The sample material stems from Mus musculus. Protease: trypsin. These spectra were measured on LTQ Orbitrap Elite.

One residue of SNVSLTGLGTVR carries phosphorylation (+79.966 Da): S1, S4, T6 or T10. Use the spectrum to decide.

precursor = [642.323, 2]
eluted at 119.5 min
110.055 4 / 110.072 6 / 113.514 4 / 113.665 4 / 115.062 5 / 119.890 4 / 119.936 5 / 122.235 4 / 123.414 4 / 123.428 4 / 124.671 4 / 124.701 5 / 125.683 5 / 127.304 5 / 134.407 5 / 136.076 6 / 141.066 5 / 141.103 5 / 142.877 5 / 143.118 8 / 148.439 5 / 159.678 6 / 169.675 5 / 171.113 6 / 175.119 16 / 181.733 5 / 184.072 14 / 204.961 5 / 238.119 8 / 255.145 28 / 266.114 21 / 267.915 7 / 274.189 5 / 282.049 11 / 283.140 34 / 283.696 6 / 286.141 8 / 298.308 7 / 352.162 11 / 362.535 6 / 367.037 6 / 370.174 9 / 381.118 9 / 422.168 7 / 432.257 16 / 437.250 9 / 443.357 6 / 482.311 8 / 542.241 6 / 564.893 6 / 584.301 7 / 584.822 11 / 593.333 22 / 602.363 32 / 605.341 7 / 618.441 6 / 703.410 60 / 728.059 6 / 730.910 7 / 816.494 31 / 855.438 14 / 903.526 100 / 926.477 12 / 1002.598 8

S(+79.97)NVSLTGLGTVR, with S1 as the site. b2 at 282.049, b3 at 381.118 and y9 at 903.526 can be explained by S1 but not by S4. The assignment to S1 agrees with y7 at 703.410, y8 at 816.494 and y9 at 903.526, while the assignment to T6 does not. Compatible with y6 at 602.363, y7 at 703.410 and y9 at 903.526: S1. Not compatible: T10.

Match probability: 99%
Peak identities: int. GL-CO at 143.118 | int. GL at 171.113 | y1 at 175.119 | b2-H3PO4 at 184.072 | y2 at 274.189 | b2 at 282.049 | b3-H3PO4 at 283.140 | b4-H3PO4 at 370.174 | b3 at 381.118 | y4 at 432.257 | b6-H3PO4 at 584.301 | prec-H3PO4++ at 593.333 | y6 at 602.363 | y7 at 703.410 | y8 at 816.494 | y9 at 903.526 | y10 at 1002.598